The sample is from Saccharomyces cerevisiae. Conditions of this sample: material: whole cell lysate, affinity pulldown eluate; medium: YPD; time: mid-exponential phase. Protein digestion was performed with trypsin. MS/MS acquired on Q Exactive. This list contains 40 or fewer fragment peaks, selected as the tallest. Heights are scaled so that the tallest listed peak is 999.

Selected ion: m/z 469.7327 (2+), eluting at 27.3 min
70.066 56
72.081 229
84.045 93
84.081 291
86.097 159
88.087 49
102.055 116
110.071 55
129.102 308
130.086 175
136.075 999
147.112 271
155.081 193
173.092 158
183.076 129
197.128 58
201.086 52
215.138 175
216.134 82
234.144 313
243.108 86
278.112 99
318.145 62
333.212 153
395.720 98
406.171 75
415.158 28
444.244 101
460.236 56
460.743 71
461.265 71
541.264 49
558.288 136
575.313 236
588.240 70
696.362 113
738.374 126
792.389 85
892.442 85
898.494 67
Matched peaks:
y1: 147.11
y2: 234.14
y3: 333.21
y4: 461.27
y5: 575.31
y6: 738.37
b2: 201.09
y1-H2O: 129.10
y1-NH3: 130.09
y2-H2O: 216.13
y4-NH3: 444.24
y5-NH3: 558.29
y7-NH3: 792.39
b2-H2O: 183.08
b5-H2O: 588.24
a1: 102.06
a2: 173.09
int(NQ): 243.11
int(YN): 278.11
int(YNQ): 406.17
imm V: 72.08
imm E-H2O: 84.05
imm K-NH3: 84.08
imm Y: 136.08
Peptide candidates:
* EAYNQVSK, 99%
PTMs: none; Formula: C40H63N11O15; Cleavages seen: 6 of 7; Protein: ADP-ribosylation factor guanine nucleotide-exchange factor SEC7 (SEC7, P11075); Measured neutral mass: 937.451 Da